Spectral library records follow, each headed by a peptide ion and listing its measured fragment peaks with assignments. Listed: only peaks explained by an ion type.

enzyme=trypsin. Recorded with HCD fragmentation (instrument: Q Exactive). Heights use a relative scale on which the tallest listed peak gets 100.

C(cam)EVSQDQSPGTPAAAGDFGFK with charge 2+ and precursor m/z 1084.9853
  '169.097' '5' internal-PA
  '187.108' '6' internal-VS
  '198.088' '5' internal-SQ-H2O
  '216.098' '19' internal-SQ
  '240.135' '8' internal-PAA
  '244.093' '15' internal-QD
  '256.129' '7' internal-PGT
  '262.086' '36' a2
  '272.070' '7' b2-H2O
  '290.081' '98' b2
  '294.182' '9' y2
  '311.172' '6' internal-PAAA
  '313.115' '5' internal-SQD-H2O
  '331.125' '23' internal-SQD
  '351.203' '17' y3
  '361.154' '12' a3
  '371.139' '5' b3-H2O
  '389.150' '55' b3
  '424.220' '5' internal-PGTPA
  '430.196' '6' internal-VSQD
  '458.171' '12' b4-H2O
  '459.184' '7' internal-SQDQ
  '476.182' '10' b4
  '483.221' '20' internal-PAAAGD
  '498.272' '51' y4
  '586.230' '5' b5-H2O
  '613.300' '8' y5
  '670.321' '35' y6
  '701.253' '6' b6-H2O
  '719.265' '7' b6
  '741.358' '38' y7
  '812.395' '33' y8
  '883.435' '6' y9
  '962.476' '5' y10-H2O
  '980.485' '100' y10
  '1081.533' '9' y11
  '1138.556' '13' y12
  '1217.596' '10' y13-H2O
  '1235.608' '86' y13
  '1304.632' '4' y14-H2O
  '1322.639' '20' y14
  '1433.675' '9' y15-NH3
  '1565.724' '6' y16
Assignment confidence: 99%

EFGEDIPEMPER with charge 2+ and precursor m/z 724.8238
  '102.056' '15' a1
  '104.054' '7' Imm-M
  '120.081' '36' Imm-F
  '175.119' '20' y1
  '187.072' '24' internal-GE
  '201.124' '15' internal-DI-CO
  '227.103' '13' internal-PE
  '229.119' '12' internal-DI
  '245.078' '8' internal-ED
  '249.124' '32' a2
  '259.108' '19' b2-H2O
  '277.119' '7' b2
  '284.088' '11' internal-GED-H2O
  '302.099' '26' internal-GED
  '334.141' '6' b3
  '384.188' '14' y3-NH3
  '401.215' '14' y3
  '445.171' '5' b4-H2O
  '449.167' '5' internal-FGED
  '532.256' '28' y4
  '758.351' '100' y6
  '871.434' '17' y7
  '986.463' '10' y8
  '1172.529' '13' y10
Assignment confidence: 99%

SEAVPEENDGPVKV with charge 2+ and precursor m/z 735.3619
  '102.055' '4' Imm-E
  '169.134' '5' internal-VP-CO
  '189.087' '15' a2
  '197.129' '5' internal-VP
  '199.108' '3' internal-PE-CO
  '201.087' '2' internal-EA
  '216.098' '3' internal-EN-CO
  '217.082' '99' b2
  '227.103' '5' internal-PE
  '244.093' '3' internal-EN
  '246.182' '9' y2
  '254.150' '4' internal-GPV
  '270.109' '4' b3-H2O
  '288.119' '100' b3
  '382.246' '2' internal-GPVK
  '442.303' '5' y4
  '499.324' '19' y5
  '614.352' '2' y6
  '728.393' '7' y7
Assignment confidence: 99%

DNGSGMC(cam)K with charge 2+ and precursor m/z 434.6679
  '84.082' '21' Imm-K-NH3
  '87.056' '8' Imm-N
  '88.040' '100' a1
  '101.108' '4' Imm-K
  '104.053' '13' Imm-M
  '129.103' '23' y1-H2O
  '130.087' '15' y1-NH3
  '133.043' '35' Imm-C(cam)
  '147.113' '32' y1
  '189.069' '4' internal-GM
  '202.083' '19' a2
  '212.067' '13' b2-H2O
  '213.051' '22' b2-NH3
  '230.077' '27' b2
  '269.088' '11' b3-H2O
  '270.072' '6' b3-NH3
  '287.099' '3' b3
  '289.133' '18' y2-H2O
  '290.117' '11' y2-NH3
  '292.079' '5' internal-MC(cam)
  '307.144' '92' y2
  '333.123' '5' internal-GSGM
  '349.100' '6' internal-GMC(cam)
  '438.185' '16' y3
  '495.206' '52' y4
  '582.237' '10' y5
  '639.260' '28' y6
  '736.279' '4' y7-NH3
Assignment confidence: 99%